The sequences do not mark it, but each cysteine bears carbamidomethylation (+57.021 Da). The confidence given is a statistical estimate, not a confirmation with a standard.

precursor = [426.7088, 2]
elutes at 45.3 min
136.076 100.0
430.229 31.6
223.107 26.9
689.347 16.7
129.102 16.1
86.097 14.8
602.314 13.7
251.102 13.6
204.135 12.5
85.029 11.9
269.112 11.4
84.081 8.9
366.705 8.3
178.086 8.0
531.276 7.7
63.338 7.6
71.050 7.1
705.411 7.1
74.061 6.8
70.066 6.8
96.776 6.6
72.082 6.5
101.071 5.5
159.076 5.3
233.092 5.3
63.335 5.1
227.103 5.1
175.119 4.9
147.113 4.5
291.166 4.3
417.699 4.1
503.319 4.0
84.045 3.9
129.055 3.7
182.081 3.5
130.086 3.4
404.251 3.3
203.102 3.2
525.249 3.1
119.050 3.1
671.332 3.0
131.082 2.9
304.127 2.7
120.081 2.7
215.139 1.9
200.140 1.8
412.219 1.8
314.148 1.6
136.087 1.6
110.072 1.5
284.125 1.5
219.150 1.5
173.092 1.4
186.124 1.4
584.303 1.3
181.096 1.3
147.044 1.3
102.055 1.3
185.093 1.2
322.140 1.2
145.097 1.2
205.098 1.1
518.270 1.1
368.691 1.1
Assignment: YSATPEGK
Match confidence: 99%
Modifications: none | Molecular formula: C37H57N9O14 | Share of listed intensity explained: 67% | Backbone bonds with an ion: 6 of 7 | Peptide ends: one end was not made by the enzyme | Residues whose order the peaks leave open: P5-E6
Fragment ions: 136.076: immonium Y, 430.229: y4, 223.107: a2, 689.347: y7, 129.102: y1-H2O, 602.314: y6, 251.102: b2, 204.135: y2, 84.081: immonium K-NH3, 531.276: y5, 74.061: immonium T, 70.066: immonium P, 159.076: SA internal, 233.092: b2-H2O, 227.103: PE internal, 147.113: y1, 417.699: p-H2O 2+, 84.045: immonium E-H2O, 130.086: y1-NH3, 671.332: y7-H2O, 131.082: SA-CO internal, 304.127: b3-H2O, 412.219: y4-H2O, 284.125: PEG internal, 173.092: AT internal, 186.124: y2-H2O, 584.303: y6-H2O, 102.055: immonium E, 322.140: b3, 145.097: AT-CO internal

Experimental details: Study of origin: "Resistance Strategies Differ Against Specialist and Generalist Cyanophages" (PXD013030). Conditions of this sample: organism: Synechococcus; treatment: cyanophage infection. The protease here was trypsin. Peptides were fragmented with HCD and the spectra were recorded on Q Exactive.